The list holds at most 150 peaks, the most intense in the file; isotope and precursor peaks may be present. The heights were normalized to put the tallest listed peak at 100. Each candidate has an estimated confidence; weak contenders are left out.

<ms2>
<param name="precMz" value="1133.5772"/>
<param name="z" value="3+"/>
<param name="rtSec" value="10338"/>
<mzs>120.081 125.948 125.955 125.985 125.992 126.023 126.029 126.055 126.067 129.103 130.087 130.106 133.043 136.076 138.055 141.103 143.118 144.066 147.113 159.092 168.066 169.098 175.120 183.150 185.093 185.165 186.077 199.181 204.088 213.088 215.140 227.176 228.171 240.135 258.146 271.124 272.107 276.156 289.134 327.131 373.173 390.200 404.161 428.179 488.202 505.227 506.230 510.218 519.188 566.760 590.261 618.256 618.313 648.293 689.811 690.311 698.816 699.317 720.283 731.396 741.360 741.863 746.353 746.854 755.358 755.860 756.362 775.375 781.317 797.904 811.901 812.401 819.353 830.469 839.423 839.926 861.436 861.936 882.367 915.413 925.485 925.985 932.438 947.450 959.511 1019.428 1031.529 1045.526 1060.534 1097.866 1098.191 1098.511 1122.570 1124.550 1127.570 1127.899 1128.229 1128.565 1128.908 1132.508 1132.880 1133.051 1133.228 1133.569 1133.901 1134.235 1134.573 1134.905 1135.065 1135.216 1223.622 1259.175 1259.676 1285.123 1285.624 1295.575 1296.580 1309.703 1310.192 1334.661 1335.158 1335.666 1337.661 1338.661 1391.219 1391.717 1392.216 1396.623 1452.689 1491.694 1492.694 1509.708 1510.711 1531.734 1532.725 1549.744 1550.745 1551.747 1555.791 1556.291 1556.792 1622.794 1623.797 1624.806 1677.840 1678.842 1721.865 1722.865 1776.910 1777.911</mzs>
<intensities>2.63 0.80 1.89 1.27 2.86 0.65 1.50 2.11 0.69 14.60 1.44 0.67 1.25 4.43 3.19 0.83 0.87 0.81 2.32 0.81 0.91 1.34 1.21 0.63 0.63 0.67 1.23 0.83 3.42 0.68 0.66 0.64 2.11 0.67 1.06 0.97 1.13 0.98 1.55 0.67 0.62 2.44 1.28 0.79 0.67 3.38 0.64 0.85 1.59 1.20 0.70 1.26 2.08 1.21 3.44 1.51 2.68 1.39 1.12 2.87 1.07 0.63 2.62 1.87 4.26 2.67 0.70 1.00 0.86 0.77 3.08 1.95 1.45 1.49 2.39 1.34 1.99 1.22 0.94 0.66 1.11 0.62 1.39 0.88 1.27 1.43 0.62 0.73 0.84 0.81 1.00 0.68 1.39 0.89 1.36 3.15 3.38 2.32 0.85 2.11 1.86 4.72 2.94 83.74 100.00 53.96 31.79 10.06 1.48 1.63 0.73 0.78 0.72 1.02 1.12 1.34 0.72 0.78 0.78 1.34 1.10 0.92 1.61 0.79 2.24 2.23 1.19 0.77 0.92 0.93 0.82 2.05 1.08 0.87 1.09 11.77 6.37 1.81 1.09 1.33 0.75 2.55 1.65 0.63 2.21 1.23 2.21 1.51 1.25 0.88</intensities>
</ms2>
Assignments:
| m/z | ion |
|---|---|
| 147.113 | y1 |
| 276.156 | y2 |
| 390.200 | y3 |
| 505.227 | y4 |
| 618.313 | y5 |
| 731.396 | y6 |
| 830.469 | y7 |
| 959.511 | y8 |
| 1122.570 | y9 |
| 1223.622 | y10 |
| 1337.661 | y11 |
| 1452.689 | y12 |
| 1549.744 | y13 |
| 775.375 | y13^2+ |
| 1677.840 | y14 |
| 839.423 | y14^2+ |
| 1776.910 | y15 |
| 1259.175 | y21^2+ |
| 1309.703 | y22^2+ |
| 1555.791 | y26^2+ |
| 289.134 | b2 |
| 404.161 | b3 |
| 519.188 | b4 |
| 618.256 | b5 |
| 781.317 | b6 |
| 882.367 | b7 |
| 1019.428 | b8 |
| 510.218 | b8^2+ |
| 566.760 | b9^2+ |
| 1295.575 | b10 |
| 648.293 | b10^2+ |
| 1396.623 | b11 |
| 698.816 | b11^2+ |
| 1509.708 | b12 |
| 755.358 | b12^2+ |
| 1622.794 | b13 |
| 811.901 | b13^2+ |
| 1721.865 | b14 |
| 861.436 | b14^2+ |
| 925.485 | b15^2+ |
| 1031.529 | b17^2+ |
| 1285.123 | b21^2+ |
| 1334.661 | b22^2+ |
| 129.103 | y1-18 |
| 130.087 | y1-17 |
| 258.146 | y2-18 |
| 373.173 | y3-17 |
| 488.202 | y4-17 |
| 1531.734 | y13-18 |
| 1532.725 | y13-17 |
| 271.124 | b2-18 |
| 272.107 | b2-17 |
| 689.811 | b11-18^2+ |
| 1491.694 | b12-18 |
| 746.353 | b12-18^2+ |
| 133.043 | a1 |
| 590.261 | a5 |
| 1127.570 | precursor-18^3+ |
| 1127.899 | precursor-17^3+ |
| 1133.569 | precursor^3+ |
| 185.093 | PD-28 internal |
| 199.181 | LI-28 internal |
| 213.088 | PD internal |
| 215.140 | TL internal |
| 227.176 | LI internal |
| 228.171 | VK internal |
| 327.131 | PDN internal |
| 428.179 | PDNT internal |
| 720.283 | PDNTYE internal |
| 136.076 | Y immonium |
| 130.106 | y1-18 13C |
| 506.230 | y4 13C |
| 690.311 | b11-18^2+ 13C |
| 699.317 | b11^2+ 13C |
| 746.854 | b12-18^2+ 13C |
| 755.860 | b12^2+ 13C |
| 756.362 | b12^2+ 13C2 |
| 812.401 | b13^2+ 13C |
| 839.926 | y14^2+ 13C |
| 861.936 | b14^2+ 13C |
| 925.985 | b15^2+ 13C |
| 1128.229 | precursor-17^3+ 13C |
| 1128.565 | precursor-17^3+ 13C2 |
| 1128.908 | precursor-17^3+ 13C3 |
| 1133.901 | precursor^3+ 13C |
| 1134.235 | precursor^3+ 13C2 |
| 1134.573 | precursor^3+ 13C3 |
| 1259.676 | y21^2+ 13C |
| 1285.624 | b21^2+ 13C |
| 1296.580 | b10 13C |
| 1335.158 | b22^2+ 13C |
| 1335.666 | b22^2+ 13C2 |
| 1338.661 | y11 13C |
| 1492.694 | b12-18 13C |
| 1510.711 | b12 13C |
| 1550.745 | y13 13C |
| 1551.747 | y13 13C2 |
| 1556.291 | y26^2+ 13C |
| 1556.792 | y26^2+ 13C2 |
| 1623.797 | b13 13C |
| 1624.806 | b13 13C2 |
| 1678.842 | y14 13C |
| 1722.865 | b14 13C |
| 1777.911 | y15 13C |
ID: C[+57.0215]KDDVYTHLYTLIVKPDNTYEVLIDNEK
Assignment confidence: 0.99
Next best: nothing close
Modified residues: carbamidomethylation on C1; Mass error: +10.2 ppm; Intensity explained: 86%; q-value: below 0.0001; Protein: Calreticulin (crt, Q7Z1E6)

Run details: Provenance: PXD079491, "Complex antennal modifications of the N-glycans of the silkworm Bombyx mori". The sample was prepared from Bombyx mori. Proteins were digested with trypsin. Instrument and fragmentation method: Q Exactive HF, HCD.